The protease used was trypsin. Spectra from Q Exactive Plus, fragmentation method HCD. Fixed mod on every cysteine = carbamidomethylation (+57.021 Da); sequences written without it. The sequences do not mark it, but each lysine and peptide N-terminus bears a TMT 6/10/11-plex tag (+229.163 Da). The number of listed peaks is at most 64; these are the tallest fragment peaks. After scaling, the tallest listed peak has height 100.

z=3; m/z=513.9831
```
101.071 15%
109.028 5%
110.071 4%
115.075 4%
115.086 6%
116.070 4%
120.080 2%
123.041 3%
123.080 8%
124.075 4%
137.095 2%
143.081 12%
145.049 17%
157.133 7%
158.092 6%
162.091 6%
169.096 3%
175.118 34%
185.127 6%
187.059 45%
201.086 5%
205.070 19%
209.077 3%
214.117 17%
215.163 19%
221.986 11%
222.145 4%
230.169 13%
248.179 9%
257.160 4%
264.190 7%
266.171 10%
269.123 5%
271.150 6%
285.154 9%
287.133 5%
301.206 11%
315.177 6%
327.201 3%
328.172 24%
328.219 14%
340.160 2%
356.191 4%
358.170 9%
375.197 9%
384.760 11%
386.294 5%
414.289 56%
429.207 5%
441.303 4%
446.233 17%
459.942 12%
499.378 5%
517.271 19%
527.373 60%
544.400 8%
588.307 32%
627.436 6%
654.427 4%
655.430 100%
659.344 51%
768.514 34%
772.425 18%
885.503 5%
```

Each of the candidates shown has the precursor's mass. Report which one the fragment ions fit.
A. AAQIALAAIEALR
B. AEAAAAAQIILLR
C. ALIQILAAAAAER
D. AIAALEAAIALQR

C
Match counts for b and y ions: 2 for A, 2 for B, 13 for C and 3 for D.

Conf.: high
Annotation:
mz,ion
101.071,Q immonium
115.086,internal AA-CO
143.081,internal AA
157.133,internal LA-CO
158.092,y1-NH3
175.118,y1
185.127,internal LA
201.086,internal AE
214.117,internal AAA
230.169,whole tag
285.154,internal AAAA
287.133,y2-NH3
301.206,b1
327.201,internal LAAA
358.170,y3-NH3
375.197,y3
386.294,a2
414.289,b2
429.207,y4-NH3
446.233,y4
499.378,a3
517.271,y5
527.373,b3
588.307,y6
627.436,a4
655.430,b4
659.344,y7
768.514,b5
772.425,y8
885.503,y9